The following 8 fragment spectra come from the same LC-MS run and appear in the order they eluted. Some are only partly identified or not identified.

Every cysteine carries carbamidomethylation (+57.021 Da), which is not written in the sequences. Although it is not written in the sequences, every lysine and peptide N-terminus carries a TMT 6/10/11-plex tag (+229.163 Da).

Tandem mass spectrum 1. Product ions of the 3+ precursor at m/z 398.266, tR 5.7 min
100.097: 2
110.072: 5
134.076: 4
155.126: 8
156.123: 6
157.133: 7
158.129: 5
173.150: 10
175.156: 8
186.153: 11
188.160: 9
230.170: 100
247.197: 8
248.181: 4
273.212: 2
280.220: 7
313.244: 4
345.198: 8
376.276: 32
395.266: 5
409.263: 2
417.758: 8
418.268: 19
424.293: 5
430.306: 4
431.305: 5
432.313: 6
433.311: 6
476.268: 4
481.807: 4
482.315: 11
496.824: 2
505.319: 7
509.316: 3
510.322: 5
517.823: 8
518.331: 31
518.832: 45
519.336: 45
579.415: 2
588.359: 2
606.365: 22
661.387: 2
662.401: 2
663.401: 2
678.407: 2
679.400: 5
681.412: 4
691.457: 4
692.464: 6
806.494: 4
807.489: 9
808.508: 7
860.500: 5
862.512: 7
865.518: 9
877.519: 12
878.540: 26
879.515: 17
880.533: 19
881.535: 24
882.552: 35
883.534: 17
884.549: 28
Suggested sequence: no confident match

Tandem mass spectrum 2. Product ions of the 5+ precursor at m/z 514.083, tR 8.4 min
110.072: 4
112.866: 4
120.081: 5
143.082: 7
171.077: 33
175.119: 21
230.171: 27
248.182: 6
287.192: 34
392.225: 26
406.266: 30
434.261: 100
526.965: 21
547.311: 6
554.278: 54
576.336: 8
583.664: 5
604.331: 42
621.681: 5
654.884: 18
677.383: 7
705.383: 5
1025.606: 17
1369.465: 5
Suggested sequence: unassigned

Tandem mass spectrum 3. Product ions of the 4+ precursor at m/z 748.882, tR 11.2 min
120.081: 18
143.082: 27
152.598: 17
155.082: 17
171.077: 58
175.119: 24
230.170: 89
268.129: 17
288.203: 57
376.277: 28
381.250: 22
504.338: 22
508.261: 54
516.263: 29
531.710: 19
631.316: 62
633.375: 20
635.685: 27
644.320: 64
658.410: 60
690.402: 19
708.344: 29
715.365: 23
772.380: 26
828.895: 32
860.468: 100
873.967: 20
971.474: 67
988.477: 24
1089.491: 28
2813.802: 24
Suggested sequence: unidentified

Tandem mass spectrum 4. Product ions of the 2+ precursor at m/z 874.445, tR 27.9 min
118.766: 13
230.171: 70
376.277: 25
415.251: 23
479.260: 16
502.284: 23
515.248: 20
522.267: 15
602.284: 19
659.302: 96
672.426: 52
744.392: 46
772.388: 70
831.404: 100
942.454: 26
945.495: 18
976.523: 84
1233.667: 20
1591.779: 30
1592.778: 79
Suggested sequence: no confident match

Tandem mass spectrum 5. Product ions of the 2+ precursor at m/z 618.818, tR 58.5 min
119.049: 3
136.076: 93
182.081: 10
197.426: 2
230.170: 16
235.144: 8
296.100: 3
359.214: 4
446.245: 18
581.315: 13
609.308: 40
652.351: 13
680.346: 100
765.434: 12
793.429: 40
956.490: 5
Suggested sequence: no peptide assigned

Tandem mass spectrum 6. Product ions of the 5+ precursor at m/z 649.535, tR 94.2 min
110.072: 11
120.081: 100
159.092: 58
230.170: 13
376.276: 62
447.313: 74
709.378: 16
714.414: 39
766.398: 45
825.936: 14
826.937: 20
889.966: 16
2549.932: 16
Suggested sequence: no confident match

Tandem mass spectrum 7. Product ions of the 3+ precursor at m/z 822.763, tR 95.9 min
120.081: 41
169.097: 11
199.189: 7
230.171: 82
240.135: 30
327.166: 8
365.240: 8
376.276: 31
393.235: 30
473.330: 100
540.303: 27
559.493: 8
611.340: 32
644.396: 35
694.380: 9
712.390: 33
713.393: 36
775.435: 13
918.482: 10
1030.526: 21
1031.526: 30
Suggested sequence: none found

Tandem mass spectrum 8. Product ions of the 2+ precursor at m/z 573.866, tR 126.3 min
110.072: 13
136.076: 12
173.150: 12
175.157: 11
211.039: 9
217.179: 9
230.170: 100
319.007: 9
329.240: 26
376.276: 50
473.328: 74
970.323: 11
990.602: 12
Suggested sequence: no reliable match

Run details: The sample was sourced from Danio rerio. Zebrafish were exposed for 21 days to the aromatase inhibitor fadrozole at 0, 0.1, 1 and 10 µg/L in a fish short-term reproduction assay to link aromatase inhibition with reproductive effects. Liver and gonad proteomes of each sex were quantified by TMT-6plex, with the dose groups and replicates pooled into one multiplexed run per tissue. The sample: material: testis; time: 21 days exposure. Protein digestion was performed with trypsin. Mass spectrometer: Q Exactive.